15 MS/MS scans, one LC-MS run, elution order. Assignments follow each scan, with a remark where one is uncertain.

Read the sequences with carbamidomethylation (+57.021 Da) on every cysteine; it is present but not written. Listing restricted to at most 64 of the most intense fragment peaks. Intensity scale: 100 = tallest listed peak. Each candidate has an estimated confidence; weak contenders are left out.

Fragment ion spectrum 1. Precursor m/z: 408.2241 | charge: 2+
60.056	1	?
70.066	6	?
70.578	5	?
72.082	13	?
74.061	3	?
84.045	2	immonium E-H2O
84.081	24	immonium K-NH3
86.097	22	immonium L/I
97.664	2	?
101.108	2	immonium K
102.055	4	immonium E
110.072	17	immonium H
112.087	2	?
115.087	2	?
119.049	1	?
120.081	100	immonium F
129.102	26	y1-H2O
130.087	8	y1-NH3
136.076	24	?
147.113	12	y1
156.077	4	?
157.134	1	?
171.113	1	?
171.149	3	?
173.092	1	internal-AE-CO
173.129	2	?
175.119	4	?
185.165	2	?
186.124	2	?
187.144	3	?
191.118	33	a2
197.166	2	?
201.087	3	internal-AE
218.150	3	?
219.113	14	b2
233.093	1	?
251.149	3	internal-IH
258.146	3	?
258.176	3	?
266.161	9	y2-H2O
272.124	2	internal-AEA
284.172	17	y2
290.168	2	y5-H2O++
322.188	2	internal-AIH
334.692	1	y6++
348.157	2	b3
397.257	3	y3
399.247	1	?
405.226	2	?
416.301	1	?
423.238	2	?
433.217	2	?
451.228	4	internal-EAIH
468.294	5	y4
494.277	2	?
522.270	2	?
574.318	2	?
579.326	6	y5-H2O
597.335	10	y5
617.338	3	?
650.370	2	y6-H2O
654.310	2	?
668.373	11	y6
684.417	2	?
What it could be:
1. FAEAIHK (99%)
Monoisotopic mass: 814.4337 Da; Order taken from the database: none

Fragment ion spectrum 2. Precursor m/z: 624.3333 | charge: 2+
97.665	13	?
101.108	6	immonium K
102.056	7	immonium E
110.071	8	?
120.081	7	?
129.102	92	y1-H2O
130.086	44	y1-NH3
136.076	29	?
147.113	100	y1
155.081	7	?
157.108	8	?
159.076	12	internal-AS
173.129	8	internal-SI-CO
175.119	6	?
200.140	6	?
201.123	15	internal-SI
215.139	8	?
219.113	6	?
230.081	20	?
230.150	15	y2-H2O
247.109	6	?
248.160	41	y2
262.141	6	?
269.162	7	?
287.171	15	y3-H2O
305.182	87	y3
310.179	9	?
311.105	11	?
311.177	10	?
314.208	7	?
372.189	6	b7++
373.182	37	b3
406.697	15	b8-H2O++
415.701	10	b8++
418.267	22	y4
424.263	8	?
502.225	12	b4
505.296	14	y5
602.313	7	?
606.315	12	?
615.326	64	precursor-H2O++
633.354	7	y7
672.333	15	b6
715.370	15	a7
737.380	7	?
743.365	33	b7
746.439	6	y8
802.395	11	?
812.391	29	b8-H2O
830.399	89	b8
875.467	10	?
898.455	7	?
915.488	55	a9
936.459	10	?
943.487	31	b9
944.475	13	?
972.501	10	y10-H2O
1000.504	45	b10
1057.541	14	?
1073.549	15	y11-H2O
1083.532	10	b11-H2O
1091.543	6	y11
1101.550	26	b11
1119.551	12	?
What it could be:
1. RTN(deam)ELGASIGTK (98%)
Monoisotopic mass: 1246.6517 Da; Order taken from the database: T2-N3

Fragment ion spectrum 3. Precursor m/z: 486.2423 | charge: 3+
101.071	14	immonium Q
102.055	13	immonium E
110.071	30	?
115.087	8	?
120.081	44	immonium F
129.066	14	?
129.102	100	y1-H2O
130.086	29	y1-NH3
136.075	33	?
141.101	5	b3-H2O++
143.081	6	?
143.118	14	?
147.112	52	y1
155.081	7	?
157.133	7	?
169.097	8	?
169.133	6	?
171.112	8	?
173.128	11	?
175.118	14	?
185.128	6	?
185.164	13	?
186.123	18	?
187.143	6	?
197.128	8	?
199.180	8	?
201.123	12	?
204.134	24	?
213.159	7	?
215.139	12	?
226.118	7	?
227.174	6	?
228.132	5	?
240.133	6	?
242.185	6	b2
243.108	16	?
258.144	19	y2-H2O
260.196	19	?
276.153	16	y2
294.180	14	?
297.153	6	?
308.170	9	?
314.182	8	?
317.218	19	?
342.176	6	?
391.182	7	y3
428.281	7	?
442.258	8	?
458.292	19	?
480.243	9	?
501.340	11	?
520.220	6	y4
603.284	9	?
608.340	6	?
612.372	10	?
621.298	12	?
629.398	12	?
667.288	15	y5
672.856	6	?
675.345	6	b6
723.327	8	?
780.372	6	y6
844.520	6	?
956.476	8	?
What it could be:
1. KIGM(ox)TQIFEDEK with an M+2 precursor (85%)
2. KIGM(ox)TQ(deam)IFEDEK with an M+1 precursor (5%)
Deamidation and a 13C precursor both add about 1 Da.
Monoisotopic mass: 1453.7123 Da; Order taken from the database: K1-I2, G3-Q6

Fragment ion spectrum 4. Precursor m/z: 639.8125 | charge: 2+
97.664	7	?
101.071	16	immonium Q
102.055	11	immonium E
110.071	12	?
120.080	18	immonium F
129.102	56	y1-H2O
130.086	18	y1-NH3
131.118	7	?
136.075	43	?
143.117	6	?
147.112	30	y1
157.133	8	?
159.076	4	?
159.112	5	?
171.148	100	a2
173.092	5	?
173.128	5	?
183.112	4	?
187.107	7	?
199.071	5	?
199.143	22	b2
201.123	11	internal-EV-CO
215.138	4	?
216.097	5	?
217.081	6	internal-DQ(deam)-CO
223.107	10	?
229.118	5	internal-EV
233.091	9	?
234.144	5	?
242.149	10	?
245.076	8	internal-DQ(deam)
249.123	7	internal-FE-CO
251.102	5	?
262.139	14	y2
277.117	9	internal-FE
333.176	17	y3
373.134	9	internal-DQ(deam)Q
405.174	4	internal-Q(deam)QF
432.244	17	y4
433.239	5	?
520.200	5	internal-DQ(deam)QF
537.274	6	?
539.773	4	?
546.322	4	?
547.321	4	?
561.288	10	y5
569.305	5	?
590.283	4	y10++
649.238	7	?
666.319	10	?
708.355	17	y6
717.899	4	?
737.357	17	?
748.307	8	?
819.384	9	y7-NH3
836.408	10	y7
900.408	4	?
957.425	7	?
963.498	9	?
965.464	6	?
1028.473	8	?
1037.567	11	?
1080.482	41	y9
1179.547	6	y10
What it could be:
1. VVDQ(deam)QFEVADK (95%)
Monoisotopic mass: 1277.6139 Da; Order taken from the database: D3-Q4

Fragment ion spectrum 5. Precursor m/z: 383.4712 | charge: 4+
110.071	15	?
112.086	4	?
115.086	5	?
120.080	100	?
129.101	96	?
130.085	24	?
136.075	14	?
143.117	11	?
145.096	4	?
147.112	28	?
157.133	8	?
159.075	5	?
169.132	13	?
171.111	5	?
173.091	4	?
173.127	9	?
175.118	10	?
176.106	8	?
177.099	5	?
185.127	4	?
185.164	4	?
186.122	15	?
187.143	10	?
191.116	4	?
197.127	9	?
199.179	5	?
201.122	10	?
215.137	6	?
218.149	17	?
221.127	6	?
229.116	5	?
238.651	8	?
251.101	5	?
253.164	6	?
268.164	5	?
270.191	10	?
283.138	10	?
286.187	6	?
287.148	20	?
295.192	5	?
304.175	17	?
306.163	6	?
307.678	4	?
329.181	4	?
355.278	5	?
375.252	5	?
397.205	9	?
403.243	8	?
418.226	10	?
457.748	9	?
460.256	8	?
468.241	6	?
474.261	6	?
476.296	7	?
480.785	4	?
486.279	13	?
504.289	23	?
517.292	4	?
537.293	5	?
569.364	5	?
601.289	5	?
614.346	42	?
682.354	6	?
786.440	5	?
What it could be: not identified

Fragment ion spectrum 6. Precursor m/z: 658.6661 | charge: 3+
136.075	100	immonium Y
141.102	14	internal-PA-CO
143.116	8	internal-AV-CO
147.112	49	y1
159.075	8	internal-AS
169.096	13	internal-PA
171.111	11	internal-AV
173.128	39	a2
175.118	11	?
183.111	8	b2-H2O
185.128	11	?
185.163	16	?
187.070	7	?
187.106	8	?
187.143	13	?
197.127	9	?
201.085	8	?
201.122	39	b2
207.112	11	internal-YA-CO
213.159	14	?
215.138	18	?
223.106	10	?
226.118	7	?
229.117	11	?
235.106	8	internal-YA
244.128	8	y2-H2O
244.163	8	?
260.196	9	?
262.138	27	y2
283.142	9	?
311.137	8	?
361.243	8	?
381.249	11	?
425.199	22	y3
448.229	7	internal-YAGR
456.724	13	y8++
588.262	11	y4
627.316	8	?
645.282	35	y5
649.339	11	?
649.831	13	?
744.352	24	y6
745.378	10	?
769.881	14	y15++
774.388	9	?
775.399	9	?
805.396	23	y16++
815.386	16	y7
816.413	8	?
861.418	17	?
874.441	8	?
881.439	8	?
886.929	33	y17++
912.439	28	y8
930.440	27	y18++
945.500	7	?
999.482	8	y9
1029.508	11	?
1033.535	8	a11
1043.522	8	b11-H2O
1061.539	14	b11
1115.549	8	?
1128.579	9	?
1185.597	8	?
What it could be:
1. LSYAGRPASASPAVGYYDK with an M+1 precursor (99%)
Monoisotopic mass: 1971.9690 Da; Order taken from the database: G5-A10

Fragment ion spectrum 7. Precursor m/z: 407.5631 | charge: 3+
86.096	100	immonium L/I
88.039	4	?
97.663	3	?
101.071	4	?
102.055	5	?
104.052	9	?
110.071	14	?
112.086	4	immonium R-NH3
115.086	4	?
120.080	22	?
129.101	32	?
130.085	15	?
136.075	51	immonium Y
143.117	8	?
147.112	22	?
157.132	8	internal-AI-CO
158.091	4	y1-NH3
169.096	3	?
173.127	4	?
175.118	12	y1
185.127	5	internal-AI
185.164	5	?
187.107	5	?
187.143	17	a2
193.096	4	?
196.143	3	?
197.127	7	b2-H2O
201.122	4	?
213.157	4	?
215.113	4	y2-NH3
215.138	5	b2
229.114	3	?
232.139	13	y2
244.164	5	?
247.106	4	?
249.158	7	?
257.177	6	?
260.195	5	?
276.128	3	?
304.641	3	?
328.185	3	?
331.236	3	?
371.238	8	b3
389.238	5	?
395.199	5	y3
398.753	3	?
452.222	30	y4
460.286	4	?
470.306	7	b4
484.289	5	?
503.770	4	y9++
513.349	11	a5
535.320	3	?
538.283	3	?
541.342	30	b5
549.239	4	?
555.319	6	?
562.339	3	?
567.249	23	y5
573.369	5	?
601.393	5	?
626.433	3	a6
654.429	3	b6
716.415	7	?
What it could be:
1. TIRVAIN(deam)GYGR (99%)
Monoisotopic mass: 1219.6673 Da; Order taken from the database: T1-I2

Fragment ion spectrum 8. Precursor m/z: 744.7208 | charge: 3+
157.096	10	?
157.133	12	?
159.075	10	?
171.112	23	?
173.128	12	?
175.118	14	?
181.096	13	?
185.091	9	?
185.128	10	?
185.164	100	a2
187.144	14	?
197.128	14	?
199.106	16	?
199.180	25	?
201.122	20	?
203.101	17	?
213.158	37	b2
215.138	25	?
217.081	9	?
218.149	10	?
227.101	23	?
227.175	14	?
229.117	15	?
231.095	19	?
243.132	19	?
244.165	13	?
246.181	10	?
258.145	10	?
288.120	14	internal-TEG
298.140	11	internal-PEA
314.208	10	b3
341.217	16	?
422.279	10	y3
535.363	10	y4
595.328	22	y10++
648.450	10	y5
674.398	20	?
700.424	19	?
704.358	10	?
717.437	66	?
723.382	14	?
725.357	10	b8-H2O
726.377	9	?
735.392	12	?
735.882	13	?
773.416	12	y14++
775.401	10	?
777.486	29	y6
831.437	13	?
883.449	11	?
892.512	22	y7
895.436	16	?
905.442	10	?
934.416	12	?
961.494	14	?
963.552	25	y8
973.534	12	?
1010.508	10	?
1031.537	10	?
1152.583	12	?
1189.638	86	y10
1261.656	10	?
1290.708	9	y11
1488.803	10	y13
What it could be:
1. VITEGAN(deam)GPTTPEADEILFKK with an M+1 precursor (90%)
Monoisotopic mass: 2230.1369 Da; Order taken from the database: V1-I2, E4-N7, P9-T10, P12-E13, F19-K21

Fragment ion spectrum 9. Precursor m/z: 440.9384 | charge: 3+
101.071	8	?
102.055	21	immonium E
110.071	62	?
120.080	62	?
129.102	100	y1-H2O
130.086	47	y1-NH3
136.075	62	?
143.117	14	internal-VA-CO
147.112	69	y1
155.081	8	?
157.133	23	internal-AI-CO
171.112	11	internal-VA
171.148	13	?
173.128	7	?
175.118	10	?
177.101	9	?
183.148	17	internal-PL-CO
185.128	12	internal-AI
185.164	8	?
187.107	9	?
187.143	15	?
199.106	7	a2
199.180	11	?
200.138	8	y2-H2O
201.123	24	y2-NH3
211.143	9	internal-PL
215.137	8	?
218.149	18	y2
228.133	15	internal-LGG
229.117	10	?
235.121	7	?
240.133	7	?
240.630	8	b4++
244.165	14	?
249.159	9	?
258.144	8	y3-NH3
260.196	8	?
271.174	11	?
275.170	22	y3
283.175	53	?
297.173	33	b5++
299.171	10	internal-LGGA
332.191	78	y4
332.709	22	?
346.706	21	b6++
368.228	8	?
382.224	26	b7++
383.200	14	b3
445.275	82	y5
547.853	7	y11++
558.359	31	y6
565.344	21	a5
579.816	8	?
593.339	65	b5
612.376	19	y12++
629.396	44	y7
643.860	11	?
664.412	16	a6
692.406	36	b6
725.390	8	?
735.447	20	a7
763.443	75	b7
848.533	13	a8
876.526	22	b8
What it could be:
1. PERPLVAILGGAK (99%)
Monoisotopic mass: 1319.7925 Da; Order taken from the database: none

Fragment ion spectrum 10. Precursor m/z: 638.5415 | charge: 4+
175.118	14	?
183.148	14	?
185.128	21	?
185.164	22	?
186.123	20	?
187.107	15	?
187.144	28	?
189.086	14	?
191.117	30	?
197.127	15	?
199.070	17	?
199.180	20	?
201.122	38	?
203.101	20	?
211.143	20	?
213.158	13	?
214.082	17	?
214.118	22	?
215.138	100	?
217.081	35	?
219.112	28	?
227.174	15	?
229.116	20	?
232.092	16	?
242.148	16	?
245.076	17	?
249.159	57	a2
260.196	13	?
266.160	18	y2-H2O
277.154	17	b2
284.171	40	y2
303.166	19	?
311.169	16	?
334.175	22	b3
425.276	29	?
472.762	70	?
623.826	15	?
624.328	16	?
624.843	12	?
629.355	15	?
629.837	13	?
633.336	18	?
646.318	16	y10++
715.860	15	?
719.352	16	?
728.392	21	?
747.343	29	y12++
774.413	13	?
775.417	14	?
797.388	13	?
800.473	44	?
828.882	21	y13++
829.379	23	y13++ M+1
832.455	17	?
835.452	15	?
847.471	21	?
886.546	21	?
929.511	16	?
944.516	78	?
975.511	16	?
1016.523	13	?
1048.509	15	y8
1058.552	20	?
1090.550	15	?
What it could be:
1. LYGVDESEYSN(deam)DKEM(ox)FELVHK with an M+2 precursor (50%)

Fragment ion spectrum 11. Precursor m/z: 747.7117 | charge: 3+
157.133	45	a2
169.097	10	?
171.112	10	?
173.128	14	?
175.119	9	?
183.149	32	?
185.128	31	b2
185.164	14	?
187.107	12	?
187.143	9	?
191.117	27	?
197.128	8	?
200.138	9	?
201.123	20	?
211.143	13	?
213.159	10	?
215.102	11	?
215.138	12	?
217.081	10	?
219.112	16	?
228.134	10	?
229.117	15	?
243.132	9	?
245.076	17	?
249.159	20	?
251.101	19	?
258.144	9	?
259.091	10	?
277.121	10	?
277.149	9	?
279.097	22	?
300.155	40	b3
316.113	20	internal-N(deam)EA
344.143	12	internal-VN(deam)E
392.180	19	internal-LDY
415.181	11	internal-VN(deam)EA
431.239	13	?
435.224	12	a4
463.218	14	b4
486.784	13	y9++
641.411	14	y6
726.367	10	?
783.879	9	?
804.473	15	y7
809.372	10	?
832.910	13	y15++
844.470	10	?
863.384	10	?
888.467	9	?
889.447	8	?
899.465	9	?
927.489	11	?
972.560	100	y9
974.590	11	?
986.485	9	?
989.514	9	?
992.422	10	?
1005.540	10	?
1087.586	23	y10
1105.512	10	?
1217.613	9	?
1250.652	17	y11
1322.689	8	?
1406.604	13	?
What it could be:
1. ALDYIVN(deam)EAYDPAYGARPLK with an M+1 precursor (90%)
Monoisotopic mass: 2239.1161 Da; Order taken from the database: A1-L2, V6-A9, P12-A13, G15-K20

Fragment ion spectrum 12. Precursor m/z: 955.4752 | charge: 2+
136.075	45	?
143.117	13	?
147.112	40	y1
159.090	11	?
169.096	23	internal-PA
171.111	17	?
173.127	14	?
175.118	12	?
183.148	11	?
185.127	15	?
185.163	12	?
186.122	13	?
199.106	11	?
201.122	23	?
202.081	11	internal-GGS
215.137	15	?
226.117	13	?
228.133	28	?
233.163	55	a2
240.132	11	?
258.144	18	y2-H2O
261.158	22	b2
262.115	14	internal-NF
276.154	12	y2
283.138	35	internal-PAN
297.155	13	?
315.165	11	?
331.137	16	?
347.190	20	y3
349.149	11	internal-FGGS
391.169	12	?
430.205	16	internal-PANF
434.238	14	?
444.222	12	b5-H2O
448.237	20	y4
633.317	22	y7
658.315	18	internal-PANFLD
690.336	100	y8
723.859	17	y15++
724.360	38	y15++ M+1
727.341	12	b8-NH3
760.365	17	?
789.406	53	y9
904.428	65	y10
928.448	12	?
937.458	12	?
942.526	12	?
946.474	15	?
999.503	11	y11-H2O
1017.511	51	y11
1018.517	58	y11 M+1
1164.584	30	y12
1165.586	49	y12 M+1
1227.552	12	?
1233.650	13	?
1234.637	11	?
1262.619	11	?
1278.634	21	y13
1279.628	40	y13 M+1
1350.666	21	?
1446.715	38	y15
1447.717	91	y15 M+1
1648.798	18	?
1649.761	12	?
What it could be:
1. LFGGSPANFLDVGGGATAEK with an M+2 precursor (55%)
2. LFGGSPAN(deam)FLDVGGGATAEK with an M+1 precursor (35%)
Deamidation and a 13C precursor both add about 1 Da.

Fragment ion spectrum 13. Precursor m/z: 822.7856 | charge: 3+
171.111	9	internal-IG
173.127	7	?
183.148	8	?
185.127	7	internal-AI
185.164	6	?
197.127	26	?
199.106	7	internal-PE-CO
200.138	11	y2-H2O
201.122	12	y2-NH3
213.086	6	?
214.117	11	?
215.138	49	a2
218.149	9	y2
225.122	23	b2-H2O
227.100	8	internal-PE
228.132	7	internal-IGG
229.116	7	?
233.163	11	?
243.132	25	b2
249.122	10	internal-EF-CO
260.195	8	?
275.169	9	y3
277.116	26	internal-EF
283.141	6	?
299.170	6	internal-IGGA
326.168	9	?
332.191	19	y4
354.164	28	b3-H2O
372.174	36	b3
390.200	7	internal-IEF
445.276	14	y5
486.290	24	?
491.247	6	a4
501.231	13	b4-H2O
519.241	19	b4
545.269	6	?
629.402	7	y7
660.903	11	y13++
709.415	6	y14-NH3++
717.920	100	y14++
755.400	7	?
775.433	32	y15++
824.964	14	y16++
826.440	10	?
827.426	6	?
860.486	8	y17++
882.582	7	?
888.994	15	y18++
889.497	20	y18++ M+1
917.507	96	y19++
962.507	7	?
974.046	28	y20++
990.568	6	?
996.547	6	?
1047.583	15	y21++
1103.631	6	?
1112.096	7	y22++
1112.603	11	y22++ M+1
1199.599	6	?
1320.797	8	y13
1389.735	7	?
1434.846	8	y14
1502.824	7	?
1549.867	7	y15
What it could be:
1. EIEFIGGAVDNPERPLVAILGGAK with an M+1 precursor (99%)
Monoisotopic mass: 2464.3326 Da; Order taken from the database: E1-I2, P12-V17, A18-I19, A23-K24

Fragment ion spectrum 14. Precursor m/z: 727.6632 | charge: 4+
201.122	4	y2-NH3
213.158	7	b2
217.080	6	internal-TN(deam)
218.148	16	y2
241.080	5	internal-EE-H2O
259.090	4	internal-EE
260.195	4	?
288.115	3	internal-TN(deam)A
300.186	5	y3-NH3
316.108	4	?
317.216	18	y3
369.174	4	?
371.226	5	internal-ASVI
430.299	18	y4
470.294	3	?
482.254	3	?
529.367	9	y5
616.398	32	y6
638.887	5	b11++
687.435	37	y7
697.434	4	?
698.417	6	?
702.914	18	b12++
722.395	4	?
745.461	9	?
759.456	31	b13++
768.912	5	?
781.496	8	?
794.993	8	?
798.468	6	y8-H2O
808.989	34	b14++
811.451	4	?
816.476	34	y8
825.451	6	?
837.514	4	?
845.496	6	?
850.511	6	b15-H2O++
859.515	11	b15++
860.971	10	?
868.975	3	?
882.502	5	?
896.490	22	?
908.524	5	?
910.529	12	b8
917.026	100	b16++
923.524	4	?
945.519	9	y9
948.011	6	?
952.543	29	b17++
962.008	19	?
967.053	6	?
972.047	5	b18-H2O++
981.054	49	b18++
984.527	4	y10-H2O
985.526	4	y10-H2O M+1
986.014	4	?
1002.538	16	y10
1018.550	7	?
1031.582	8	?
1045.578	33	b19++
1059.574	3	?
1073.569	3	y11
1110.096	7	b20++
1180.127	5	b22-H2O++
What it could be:
1. IVLRAVEEPLRQIVTN(deam)AGEEASVIVAK with an M+2 precursor (90%)
Monoisotopic mass: 2904.6284 Da; Order taken from the database: I1-V2, L3-E8, P9-R11, A26-K27

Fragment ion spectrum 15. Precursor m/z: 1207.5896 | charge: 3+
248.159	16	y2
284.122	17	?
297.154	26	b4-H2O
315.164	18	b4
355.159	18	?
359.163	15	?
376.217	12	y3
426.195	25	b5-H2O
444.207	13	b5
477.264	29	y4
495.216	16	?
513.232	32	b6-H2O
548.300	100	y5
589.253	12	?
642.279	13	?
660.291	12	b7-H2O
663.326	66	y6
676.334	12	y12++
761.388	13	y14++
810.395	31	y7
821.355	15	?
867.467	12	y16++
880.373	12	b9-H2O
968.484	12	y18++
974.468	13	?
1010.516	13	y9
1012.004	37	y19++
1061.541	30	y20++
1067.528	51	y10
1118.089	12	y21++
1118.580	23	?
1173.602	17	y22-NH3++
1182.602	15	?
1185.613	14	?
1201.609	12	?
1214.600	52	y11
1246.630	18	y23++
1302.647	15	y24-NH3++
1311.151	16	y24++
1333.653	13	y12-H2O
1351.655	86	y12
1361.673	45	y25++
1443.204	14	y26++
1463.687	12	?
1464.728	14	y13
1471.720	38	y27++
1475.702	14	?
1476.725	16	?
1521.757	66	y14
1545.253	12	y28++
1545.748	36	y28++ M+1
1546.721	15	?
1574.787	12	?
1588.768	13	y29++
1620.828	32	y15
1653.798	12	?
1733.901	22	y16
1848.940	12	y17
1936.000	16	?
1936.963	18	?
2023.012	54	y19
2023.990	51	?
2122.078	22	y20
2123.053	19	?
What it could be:
1. AAATESFGYTEEQLVSSDIVGIHFGSLFDATQTK with an M+1 precursor (99%)
Monoisotopic mass: 3618.7366 Da; Order taken from the database: A1-T4, E12-Q13, S26-L27, T33-K34

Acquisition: The peptides come from proteins digested with trypsin. For these measurements the instrument was Q Exactive Plus and fragmentation was done by HCD.